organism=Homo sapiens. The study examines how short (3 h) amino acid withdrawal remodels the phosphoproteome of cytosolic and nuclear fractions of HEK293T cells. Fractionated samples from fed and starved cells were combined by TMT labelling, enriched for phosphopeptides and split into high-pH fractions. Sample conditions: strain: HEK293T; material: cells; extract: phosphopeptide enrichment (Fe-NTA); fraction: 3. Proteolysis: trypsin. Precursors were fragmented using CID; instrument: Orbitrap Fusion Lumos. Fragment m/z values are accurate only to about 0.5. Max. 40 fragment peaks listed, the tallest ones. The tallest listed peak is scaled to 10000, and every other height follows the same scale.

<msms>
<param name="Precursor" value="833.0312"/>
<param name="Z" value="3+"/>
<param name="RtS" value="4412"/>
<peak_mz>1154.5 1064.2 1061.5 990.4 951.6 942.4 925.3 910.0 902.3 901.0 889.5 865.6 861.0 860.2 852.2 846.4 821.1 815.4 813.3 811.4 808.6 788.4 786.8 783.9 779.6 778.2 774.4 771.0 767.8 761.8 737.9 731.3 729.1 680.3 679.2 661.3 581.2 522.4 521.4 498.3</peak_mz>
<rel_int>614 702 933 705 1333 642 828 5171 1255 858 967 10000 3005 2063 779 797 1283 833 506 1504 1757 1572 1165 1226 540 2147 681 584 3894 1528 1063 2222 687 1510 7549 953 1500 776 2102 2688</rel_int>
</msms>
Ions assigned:
ion	m/z
y4	498.3
y5	679.2
y6	778.2
y7	925.3
y9	1154.5
b2	521.4
b4	731.3
b6	889.5
b7	990.4
b8	1061.5
b12++	786.8
b13++	860.2
b14++	910.0
y5-H3PO4	581.2
y5-H2O	661.3
y8-H3PO4	942.4
b12-H3PO4++	737.9
b13-H3PO4++	811.4
b14-H2O++	901.0
b15-H3PO4++	951.6
a5	774.4
b2 iso1	522.4
y5 iso1	680.3
Ranking:
* (tmt)-YQPLASTAS(ph)DNDFVT(ph)PEPR | leaning
* (tmt)-YQPLAST(ph)ASDNDFVT(ph)PEPR | doubtful
* (tmt)-YQPLAS(ph)TASDNDFVT(ph)PEPR | doubtful
The site of the modification is ambiguous.
Protein: Condensin complex subunit 1 (NCAPD2, Q15021) | Protein's organism: Homo sapiens